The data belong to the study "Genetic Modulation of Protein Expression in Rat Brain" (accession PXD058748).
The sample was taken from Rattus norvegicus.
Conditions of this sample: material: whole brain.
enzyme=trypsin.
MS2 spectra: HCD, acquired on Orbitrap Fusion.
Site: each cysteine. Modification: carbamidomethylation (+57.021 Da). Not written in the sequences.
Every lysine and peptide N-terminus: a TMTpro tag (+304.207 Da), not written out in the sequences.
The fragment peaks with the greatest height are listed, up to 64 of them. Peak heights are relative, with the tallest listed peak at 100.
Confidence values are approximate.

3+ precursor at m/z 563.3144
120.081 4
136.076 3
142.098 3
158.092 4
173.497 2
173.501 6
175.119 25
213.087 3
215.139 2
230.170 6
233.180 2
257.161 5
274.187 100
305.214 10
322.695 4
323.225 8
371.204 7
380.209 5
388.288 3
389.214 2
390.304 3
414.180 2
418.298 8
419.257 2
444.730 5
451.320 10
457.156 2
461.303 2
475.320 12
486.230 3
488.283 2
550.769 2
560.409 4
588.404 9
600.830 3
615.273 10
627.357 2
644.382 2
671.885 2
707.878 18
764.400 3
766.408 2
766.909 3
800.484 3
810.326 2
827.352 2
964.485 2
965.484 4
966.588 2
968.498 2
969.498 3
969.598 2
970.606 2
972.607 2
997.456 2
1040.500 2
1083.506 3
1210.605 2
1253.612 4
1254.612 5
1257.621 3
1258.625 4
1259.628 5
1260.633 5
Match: LGLPDEDRVDVR 99%
PTMs: only the fixed ones
Molecular formula: C66[13C]7H123N19[15N]2O24
Calculated monoisotopic mass: 1686.9225 Da
Intensity explained: 69%
Bonds covered: 10 of 11
Order taken from the database: P4-D5
Fragment matches: {"y1": 175.119, "y2": 274.187, "y3": 389.214, "y4": 488.283, "y5": 644.382, "y5 2+": 322.695, "y6 2+": 380.209, "y7 2+": 444.730, "y9 2+": 550.769, "b1": 418.298, "b2": 475.320, "b3": 588.404, "b5": 800.484, "b8 2+": 600.830, "b10 2+": 707.878, "y1-NH3": 158.092, "y2-NH3": 257.161, "y3-H2O": 371.204, "y5-NH3": 627.357, "y9-NH3": 1083.506, "y11-NH3": 1253.612, "a1": 390.304, "a3": 560.409, "internal PD": 213.087, "internal PDED": 457.156, "internal DRVD": 486.230, "tag ion": 305.214, "y11-NH3 isotope": 1254.612}